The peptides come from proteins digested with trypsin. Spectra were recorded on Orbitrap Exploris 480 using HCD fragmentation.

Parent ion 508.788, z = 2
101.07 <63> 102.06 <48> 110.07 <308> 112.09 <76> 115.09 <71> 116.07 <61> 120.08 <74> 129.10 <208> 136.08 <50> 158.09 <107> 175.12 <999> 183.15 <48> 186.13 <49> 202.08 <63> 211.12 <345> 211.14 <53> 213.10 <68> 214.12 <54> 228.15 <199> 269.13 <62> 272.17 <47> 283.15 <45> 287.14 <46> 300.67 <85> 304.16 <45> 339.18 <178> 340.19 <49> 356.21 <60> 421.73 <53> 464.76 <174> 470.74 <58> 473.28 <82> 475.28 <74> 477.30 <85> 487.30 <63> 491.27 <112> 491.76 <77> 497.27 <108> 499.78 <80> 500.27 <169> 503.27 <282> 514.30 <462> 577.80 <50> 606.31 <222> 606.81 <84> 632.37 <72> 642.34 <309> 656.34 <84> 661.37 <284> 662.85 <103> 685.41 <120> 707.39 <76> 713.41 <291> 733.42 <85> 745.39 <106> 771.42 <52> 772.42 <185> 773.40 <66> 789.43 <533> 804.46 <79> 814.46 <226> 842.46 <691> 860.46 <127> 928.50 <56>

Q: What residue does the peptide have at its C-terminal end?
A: That is arginine (R).

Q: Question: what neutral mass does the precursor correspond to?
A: Subtract 1.00728 from the m/z and multiply the result by 2: 1015.561 Da.

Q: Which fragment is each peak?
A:
175.12 → y1
304.16 → y2
514.30 → y4
661.37 → y5
789.43 → y6
228.15 → b2
356.21 → b3
503.27 → b4
300.67 → b5^2
713.41 → b6
842.46 → b7
421.73 → b7^2
158.09 → y1-NH3
287.14 → y2-NH3
497.27 → y4-NH3
771.42 → y6-H2O
928.50 → y7-NH3
464.76 → y7-NH3^2
211.12 → b2-NH3
339.18 → b3-NH3
475.28 → a4
814.46 → a7
499.78 → prec-H2O^2
500.27 → prec-NH3^2
340.19 → PLE internal
101.07 → imm. Q
102.06 → imm. E
112.09 → imm. R-NH3
120.08 → imm. F

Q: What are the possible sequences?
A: ARQFPLER
Confidence: 99%

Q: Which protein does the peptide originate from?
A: Elongation factor G (fusA, A0A1M6LYS9, Desulfofundulus thermosubterraneus), residues 2 to 9.

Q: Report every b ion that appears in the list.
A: b2, b3, b4, b5, b6 and b7.

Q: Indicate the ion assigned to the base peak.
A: Peak at m/z 175.12, assigned y1: the last residue (R), charge 1+.